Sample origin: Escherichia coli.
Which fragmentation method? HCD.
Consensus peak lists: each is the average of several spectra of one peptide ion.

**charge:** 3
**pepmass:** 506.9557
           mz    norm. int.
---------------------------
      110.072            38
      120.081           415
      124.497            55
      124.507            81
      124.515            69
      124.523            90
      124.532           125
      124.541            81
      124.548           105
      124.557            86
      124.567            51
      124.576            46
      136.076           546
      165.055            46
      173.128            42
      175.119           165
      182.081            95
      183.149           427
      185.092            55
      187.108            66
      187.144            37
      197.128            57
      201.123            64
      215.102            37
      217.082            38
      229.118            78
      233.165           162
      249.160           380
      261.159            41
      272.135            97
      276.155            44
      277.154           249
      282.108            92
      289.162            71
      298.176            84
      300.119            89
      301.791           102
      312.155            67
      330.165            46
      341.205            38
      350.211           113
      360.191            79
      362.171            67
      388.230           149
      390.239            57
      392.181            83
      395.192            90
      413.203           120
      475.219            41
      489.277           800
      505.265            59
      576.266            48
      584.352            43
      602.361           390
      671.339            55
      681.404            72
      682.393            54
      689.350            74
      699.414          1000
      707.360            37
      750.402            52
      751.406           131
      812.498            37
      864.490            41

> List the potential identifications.
LYLDTTLPLTVNR
Match probability: 99%
Alternative assignments: none close

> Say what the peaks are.
699.41: y6
489.28: y4
136.08: Y immonium
602.36: y5
249.16: a2
277.15: b2
175.12: y1
388.23: y3
350.21: y6++
272.14: y2-NH3
392.18: int. YLD
229.12: int. LD
689.35: b6-H2O
681.40: y6-H2O
289.16: y2
312.16: int. LDT-H2O
201.12: int. TV
505.27: b4
390.24: b3
682.39: y6-NH3
330.17: int. LDT
584.35: y5-H2O
173.13: int. TV-CO
217.08: int. DT
341.21: y6-H2O++
707.36: b6
812.50: y7

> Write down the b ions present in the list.
b2, b3, b4 and b6.

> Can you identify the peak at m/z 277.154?
m/z 277.154 = b2; the first 2 residues (LY), charge 1+.

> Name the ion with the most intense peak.
It is y6 at m/z 699.414: the last 6 residues (PLTVNR), charge 1+.